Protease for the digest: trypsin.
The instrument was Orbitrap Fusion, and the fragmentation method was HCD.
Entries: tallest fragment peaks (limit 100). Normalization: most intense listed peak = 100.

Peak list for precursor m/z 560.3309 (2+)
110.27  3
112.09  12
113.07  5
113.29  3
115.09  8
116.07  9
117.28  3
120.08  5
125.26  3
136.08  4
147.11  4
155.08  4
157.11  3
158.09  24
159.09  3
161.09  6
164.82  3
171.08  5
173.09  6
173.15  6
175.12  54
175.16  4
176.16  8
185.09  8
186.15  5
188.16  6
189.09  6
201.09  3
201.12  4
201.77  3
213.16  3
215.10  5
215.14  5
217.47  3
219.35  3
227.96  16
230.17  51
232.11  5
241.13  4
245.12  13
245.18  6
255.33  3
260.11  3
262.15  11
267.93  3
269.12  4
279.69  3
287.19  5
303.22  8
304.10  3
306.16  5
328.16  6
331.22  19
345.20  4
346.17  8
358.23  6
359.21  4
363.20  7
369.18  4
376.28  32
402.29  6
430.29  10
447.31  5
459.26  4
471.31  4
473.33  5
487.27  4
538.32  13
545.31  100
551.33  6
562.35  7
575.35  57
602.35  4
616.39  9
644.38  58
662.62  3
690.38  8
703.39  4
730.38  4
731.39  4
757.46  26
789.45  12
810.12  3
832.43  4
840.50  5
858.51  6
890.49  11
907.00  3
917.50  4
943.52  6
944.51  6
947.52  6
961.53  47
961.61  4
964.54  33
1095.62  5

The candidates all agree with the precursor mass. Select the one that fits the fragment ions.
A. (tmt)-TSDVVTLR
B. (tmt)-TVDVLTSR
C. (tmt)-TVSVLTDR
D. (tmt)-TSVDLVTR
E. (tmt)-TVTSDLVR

The answer is B. Matched ions (b and y): 3 for A, 12 for B, 6 for C, 3 for D and 5 for E.

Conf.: 99%
Fragment ions: b3 (545.31), b4 (644.38), y5 (575.35), y1 (175.12), tag ion (230.17), b5 (757.46), y1-NH3 (158.09), b1 (331.22), y2-NH3 (245.12), y7 (789.45), R-NH3 immonium (112.09), y2 (262.15), b2 (430.29), a4 (616.39), y3-NH3 (346.17), a1 (303.22), y6 (690.38), y3 (363.20), internal TS-CO (161.09), parent-H2O++ (551.33), b6 (858.51), internal TS (189.09), a2 (402.29), internal TS-H2O (171.08), internal VD (215.10), internal LT (215.14), b6-H2O (840.50), y4-NH3 (459.26), internal VL (213.16), y1-H2O (157.11)